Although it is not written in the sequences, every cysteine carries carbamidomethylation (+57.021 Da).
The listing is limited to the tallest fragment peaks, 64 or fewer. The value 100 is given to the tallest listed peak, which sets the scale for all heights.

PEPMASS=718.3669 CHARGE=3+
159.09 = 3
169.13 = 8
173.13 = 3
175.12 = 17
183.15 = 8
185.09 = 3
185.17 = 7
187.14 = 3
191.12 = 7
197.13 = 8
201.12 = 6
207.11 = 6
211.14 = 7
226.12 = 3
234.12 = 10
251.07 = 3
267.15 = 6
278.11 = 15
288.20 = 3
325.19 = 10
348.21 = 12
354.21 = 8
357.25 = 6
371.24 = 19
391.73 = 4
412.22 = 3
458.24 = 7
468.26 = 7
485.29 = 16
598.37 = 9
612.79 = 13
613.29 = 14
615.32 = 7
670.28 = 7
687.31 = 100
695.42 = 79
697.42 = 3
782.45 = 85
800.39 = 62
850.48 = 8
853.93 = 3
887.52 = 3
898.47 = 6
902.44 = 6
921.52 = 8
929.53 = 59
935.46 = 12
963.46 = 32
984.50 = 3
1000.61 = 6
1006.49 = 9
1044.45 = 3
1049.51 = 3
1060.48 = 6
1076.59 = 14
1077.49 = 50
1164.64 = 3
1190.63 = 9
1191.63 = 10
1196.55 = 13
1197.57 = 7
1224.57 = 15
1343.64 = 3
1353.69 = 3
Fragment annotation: y1 = 175.12, y3 = 371.24, y4 = 485.29, y5 = 598.37, y6 = 695.42, y6 2+ = 348.21, y7 = 782.45, y7 2+ = 391.73, y8 = 929.53, y9 = 1076.59, y10 = 1190.63, y11 = 1353.69, b4 = 458.24, b6 = 687.31, b7 = 800.39, b8 = 963.46, b9 = 1077.49, b10 = 1224.57, b10 2+ = 612.79, y3-NH3 = 354.21, y4-NH3 = 468.26, b6-NH3 = 670.28, a8 = 935.46, a9 = 1049.51, PV-CO internal = 169.13, PL-CO internal = 183.15, SP internal = 185.09, PV internal = 197.13, PL internal = 211.14, YN internal = 278.11, PLN internal = 325.19, SPLN internal = 412.22, b10 2+ M+1 = 613.29, y10 M+1 = 1191.63
Likeliest peptide: RATENDIYNFFSPLNPVR (confidence 99%)
Elemental formula: C97H145N27O29 | Calculated monoisotopic mass: 2152.0702 Da | Precursor error: +4.0 ppm | Explained intensity: 81% | Bonds covered: 12 of 17 | Species: Homo sapiens | Precursor neutral mass: 2152.079 Da | Order not fixed by the main ion series: R1-E4, N5-D6, P16-V17

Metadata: Sample species: Homo sapiens. Conditions of this sample: material: colon mucosa biopsy (sigmoid); clinical group: ulcerative colitis (non-inflamed tissue); method: nanoLC C18, Q Exactive Plus, positive DDA, label-free. MS2 fragmentation method: HCD.